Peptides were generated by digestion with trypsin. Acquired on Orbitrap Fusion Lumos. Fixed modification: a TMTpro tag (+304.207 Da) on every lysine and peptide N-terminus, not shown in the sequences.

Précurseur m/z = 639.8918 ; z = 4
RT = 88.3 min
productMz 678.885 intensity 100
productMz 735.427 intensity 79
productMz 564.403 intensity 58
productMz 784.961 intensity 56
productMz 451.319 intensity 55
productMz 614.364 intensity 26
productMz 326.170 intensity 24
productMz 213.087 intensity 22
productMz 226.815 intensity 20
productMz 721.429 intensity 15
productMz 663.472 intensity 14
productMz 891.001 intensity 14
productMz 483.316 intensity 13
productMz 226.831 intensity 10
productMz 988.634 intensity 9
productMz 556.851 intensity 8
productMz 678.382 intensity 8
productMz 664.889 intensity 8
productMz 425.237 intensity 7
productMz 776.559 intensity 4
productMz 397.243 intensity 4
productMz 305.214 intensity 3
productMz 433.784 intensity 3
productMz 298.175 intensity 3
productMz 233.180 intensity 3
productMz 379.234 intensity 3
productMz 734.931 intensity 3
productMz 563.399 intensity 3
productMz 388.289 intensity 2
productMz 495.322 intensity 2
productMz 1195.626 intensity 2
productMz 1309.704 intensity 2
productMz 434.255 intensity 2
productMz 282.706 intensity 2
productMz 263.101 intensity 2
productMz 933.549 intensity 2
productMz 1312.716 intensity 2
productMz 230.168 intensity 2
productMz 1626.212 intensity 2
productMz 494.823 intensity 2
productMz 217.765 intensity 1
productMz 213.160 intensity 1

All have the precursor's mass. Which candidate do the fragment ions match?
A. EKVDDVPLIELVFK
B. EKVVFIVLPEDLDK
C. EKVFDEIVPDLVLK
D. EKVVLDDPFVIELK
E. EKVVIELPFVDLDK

C, sequence EKVFDEIVPDLVLK. Matches among the b and y ions: 4 for A, 4 for B, 16 for C, 6 for D and 4 for E.

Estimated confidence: near certain, 99%
Fragment assignments: {"451.32": "y1", "564.40": "y2", "282.71": "y2++", "663.47": "y3", "776.56": "y4", "988.63": "y6", "494.82": "y6++", "434.26": "b1", "433.78": "b2++", "483.32": "b3++", "556.85": "b4++", "614.36": "b5++", "678.89": "b6++", "735.43": "b7++", "784.96": "b8++", "891.00": "b10++", "213.09": "internal-PD", "213.16": "internal-IV", "263.10": "internal-FD", "326.17": "internal-PDL", "425.24": "internal-IVPD", "305.21": "whole tag"}